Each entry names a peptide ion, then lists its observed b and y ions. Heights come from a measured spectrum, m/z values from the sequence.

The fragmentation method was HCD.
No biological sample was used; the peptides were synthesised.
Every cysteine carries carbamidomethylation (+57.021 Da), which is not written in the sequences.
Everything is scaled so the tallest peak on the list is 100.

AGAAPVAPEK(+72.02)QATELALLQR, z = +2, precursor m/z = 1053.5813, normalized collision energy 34
129.066 3 b2
175.119 11 y1
200.103 23 b3
271.140 14 b4
303.178 7 y2
368.193 8 b5
416.262 10 y3
467.261 18 b6
529.346 7 y4
538.298 7 b7
600.383 8 y5
713.467 8 y6
784.936 14 y13^2+
820.454 8 y14^2+
842.509 5 y7
918.515 2 y16^2+
943.557 13 y8
1014.594 21 y9
1142.653 18 y10
1342.769 11 y11
1471.812 4 y12
1568.864 100 y13
1639.901 28 y14
1738.970 6 y15
1836.023 13 y16

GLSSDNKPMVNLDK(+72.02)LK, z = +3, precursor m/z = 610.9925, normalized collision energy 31
147.113 28 y1
171.113 93 b2
258.145 16 b3
260.197 15 y2
344.716 2 y5^2+
345.177 3 b4
351.674 1 b7^2+
400.201 2 b8^2+
451.271 1 y7^2+
460.313 21 y3
465.721 3 b9^2+
516.792 1 y8^2+
565.318 10 y9^2+
575.340 37 y4
628.819 1 b12^2+
629.365 14 y10^2+
686.332 2 b13^2+
686.387 12 y11^2+
688.424 19 y5
743.900 10 y12^2+
786.390 1 b14^2+
787.416 20 y13^2+
802.467 42 y6
830.932 64 y14^2+
887.474 1 y15^2+
901.535 17 y7
930.435 5 b9
1029.503 2 b10
1032.576 8 y8
1129.629 100 y9
1143.546 1 b11
1257.724 2 y10

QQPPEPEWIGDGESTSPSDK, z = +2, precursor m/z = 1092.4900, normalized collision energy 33
147.113 20 y1
262.140 35 y2
446.225 100 y4
533.257 34 y5
907.400 27 y9
964.431 94 y18^2+
1079.449 49 y11
1604.708 60 y15

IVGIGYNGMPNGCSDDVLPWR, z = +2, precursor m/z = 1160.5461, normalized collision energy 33
175.119 24 y1
213.160 19 b2
270.181 32 b3
361.198 2 y2
458.251 65 y3
571.335 20 y4
670.404 34 y5
708.322 3 y12^2+
785.430 26 y6
900.457 3 y7
987.489 10 y8
1147.520 6 y9
1204.542 14 y10
1318.584 6 y11
1415.637 100 y12
1546.678 5 y13
1603.699 15 y14
1717.742 8 y15
1880.805 2 y16
1937.827 7 y17

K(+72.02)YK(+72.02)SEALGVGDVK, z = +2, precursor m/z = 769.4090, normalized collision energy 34
147.113 18 y1
246.181 38 y2
361.208 7 y3
364.187 42 b2
418.230 39 y4
511.264 1 b8^2+
517.298 15 y5
564.303 59 b3
574.320 65 y6
587.819 4 y11^2+
651.335 4 b4
687.404 26 y7
758.441 30 y8
780.377 4 b5
851.415 5 b6
887.483 23 y9
974.515 100 y10
1174.631 81 y11
1337.695 22 y12

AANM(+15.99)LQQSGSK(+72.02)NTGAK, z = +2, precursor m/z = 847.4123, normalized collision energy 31
143.081 19 b2
147.113 20 y1
218.150 15 y2
257.124 56 b3
275.171 26 y3
376.219 16 y4
404.160 54 b4
490.262 42 y5
517.244 15 b5
645.302 20 b6
645.836 4 y12^2+
690.378 22 y6
710.330 4 b13^2+
774.360 9 b15^2+
776.375 6 y14^2+
777.410 10 y7
834.432 33 y8
921.464 100 y9
1004.447 3 b10
1049.522 80 y10
1177.581 59 y11
1290.665 35 y12

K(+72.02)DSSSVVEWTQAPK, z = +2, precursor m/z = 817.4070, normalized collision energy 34
147.113 30 y1
244.166 100 y2
315.203 37 y3
316.150 95 b2
403.182 59 b3
443.261 26 y4
544.309 29 y5
730.388 38 y6
859.431 43 y7
958.499 57 y8
1057.568 23 y9
1144.600 30 y10
1231.632 18 y11
1318.664 28 y12
1433.691 16 y13

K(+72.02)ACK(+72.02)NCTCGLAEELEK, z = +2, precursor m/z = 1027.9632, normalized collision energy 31
147.113 42 y1
272.160 78 b2
276.155 44 y2
389.239 71 y3
518.282 61 y4
647.325 40 y5
718.362 100 y6
831.446 19 y7
888.467 47 y8
954.910 6 b15^2+
1007.428 1 b7
1423.619 43 y12

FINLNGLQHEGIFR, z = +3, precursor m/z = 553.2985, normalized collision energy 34
175.119 31 y1
261.160 37 b2
322.187 16 y2
375.203 23 b3
379.701 19 y6^2+
435.271 5 y3
443.730 6 y7^2+
492.293 53 y4
500.272 5 y8^2+
528.783 33 y9^2+
585.804 51 y10^2+
621.336 62 y5
642.346 26 y11^2+
699.368 46 y12^2+
755.910 6 y13^2+
758.394 100 y6
886.453 71 y7
999.537 17 y8
1056.558 53 y9
1170.601 64 y10
1283.686 4 y11

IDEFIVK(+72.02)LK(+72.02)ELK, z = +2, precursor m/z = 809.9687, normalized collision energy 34
147.113 28 y1
229.118 63 b2
260.197 24 y2
358.161 57 b3
389.239 16 y3
501.316 3 y7^2+
505.229 42 b4
589.356 41 y4
618.313 5 b5
702.440 45 y5
902.556 72 y6
1001.624 100 y7
1114.708 51 y8
1261.777 23 y9
1390.819 9 y10
1505.846 9 y11

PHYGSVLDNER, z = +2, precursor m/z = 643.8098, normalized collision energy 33
175.119 20 y1
235.119 88 b2
398.182 8 b3
418.204 17 y3
533.231 3 y4
595.283 31 y10^2+
646.315 8 y5
745.384 3 y6
832.416 9 y7
889.437 56 y8
1052.501 100 y9
1189.560 3 y10